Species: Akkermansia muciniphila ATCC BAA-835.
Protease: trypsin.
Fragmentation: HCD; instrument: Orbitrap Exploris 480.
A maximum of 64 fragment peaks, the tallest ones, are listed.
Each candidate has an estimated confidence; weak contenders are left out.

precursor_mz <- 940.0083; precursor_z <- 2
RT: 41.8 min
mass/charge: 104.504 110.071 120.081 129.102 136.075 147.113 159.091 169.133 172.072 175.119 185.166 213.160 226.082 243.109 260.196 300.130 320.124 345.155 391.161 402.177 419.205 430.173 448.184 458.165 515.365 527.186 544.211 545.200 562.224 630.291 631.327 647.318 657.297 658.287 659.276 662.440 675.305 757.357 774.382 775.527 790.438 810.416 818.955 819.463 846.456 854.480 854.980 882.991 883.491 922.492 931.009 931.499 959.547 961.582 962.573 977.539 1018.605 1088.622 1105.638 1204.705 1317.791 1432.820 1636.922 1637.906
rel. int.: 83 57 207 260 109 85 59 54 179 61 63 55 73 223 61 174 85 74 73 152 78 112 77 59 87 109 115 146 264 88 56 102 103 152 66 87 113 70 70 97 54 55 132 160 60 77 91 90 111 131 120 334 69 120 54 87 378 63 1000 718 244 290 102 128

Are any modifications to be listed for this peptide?
None.

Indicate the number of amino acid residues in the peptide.
It contains 18 residues.

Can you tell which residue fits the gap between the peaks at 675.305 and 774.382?
That is a gap of 99.077, so it matches valine (V) (residue mass 99.068).

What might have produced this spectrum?
NGAGFDIVSGGELFRVLK, near certain, 99%

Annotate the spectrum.
120.081  immonium F
129.102  y1-18
147.113  y1
172.072  b2
185.166  internal-IV-28
213.160  internal-IV
226.082  b3-17
243.109  b3
260.196  y2
300.130  b4
320.124  internal-GFD
391.161  internal-AGFD
430.173  b5-17
515.365  y4
544.211  b6-18
545.200  b6-17
562.224  b6
647.318  a7
657.297  b7-18
658.287  b7-17
662.440  y5
675.305  b7
757.357  b8-17
774.382  b8
775.527  y6
790.438  y14(2+)
810.416  b16(2+)
818.955  y15(2+)
819.463  y15(2+) iso1
854.480  y16(2+)
854.980  y16(2+) iso1
882.991  y17(2+)
883.491  y17(2+) iso1
931.009  precursor-18(2+)
931.499  precursor-17(2+)
961.582  y8
1018.605  y9
1088.622  y10-17
1105.638  y10
1204.705  y11
1317.791  y12
1432.820  y13
1636.922  y15